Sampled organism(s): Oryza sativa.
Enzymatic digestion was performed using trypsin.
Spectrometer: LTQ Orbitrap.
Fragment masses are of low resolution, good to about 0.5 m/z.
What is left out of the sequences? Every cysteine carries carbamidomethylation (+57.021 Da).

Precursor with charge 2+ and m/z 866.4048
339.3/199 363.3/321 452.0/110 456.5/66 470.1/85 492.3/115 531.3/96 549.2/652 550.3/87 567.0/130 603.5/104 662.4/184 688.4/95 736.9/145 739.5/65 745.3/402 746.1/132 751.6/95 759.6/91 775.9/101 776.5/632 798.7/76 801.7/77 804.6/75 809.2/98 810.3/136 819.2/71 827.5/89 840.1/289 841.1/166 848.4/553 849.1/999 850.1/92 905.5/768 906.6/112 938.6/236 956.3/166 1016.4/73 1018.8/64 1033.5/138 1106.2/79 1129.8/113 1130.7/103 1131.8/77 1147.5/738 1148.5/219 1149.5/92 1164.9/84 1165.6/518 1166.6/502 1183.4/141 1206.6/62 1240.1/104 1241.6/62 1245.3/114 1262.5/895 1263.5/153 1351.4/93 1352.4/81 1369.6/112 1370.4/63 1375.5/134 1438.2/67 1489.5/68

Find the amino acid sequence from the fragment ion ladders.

Precursor (2+) at m/z 866.4048: neutral mass 1730.795 Da.

y-ion series, C-terminus onward, starting at 19.018 (water plus a proton):
y ion 363.3: +344.3 = a stretch of undetermined residues
y ion 492.3: +129.0 = E
y ion 549.2: +56.9 = G
y ion 662.4: +113.2 = L/I
y ion 776.5: +114.1 = N
y ion 905.5: +129.0 = E
y ion 1033.5: +128.0 = K/Q
y ion 1147.5: +114.0 = N
y ion 1262.5: +115.0 = D
y ion 1375.5: +113.0 = L/I
y ion 1489.5: +114.0 = N
Beyond the last y ion, up to the whole peptide (MH+): 242.3 = perhaps E + L/I, or K/Q + N (order unknown)

b series, reading in from the N-terminus, initial value a proton (1.007):
b ion 470.1: +469.1 = a stretch of undetermined residues
b ion 827.5: +357.4 = a stretch of undetermined residues
b ion 956.3: +128.8 = E
b ion 1183.4: +227.1 = perhaps A + R, or K/Q + V, or L/I + N (order unknown)
b ion 1369.6: +186.2 = perhaps W, or A + D, or E + G, or S + V (order unknown)
Going from the last b ion to the whole peptide (MH+ minus water): 344.2 = a stretch of undetermined residues

What the steps support is <gap 242.3>NLDN(K/Q)ENLGE<gap 344.3>; they leave the rest open. Leu and Ile weigh the same, so both are written L.

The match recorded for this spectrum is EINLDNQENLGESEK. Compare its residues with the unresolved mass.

EI accounts for the 242.3 gap (calc. 242.127).
SEK accounts for the 344.3 gap (calc. 344.170).
The whole peptide comes to 1730.796 Da, against 1730.795 measured.

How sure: very strong
Interpreted peaks: y11 (1262.5) | y8 (905.5) | y10 (1147.5) | y5 (549.2) | y7 (776.5) | b10-H2O (1165.6) | y13^2 (745.3) | y3 (363.3) | y10 13C (1148.5) | b3-H2O (339.3) | y6 (662.4) | b8 (956.3) | y11 13C (1263.5) | b10 (1183.4) | y9 (1033.5) | b7-NH3 (810.3) | y12 (1375.5) | y4 (492.3) | b12 (1369.6) | y8 13C (906.6) | y12^2 (688.4) | b7 (827.5) | y5 13C (550.3) | b4 (470.1) | y14^2 (801.7) | y9-NH3 (1016.4) | y13 (1489.5) | b12 13C (1370.4)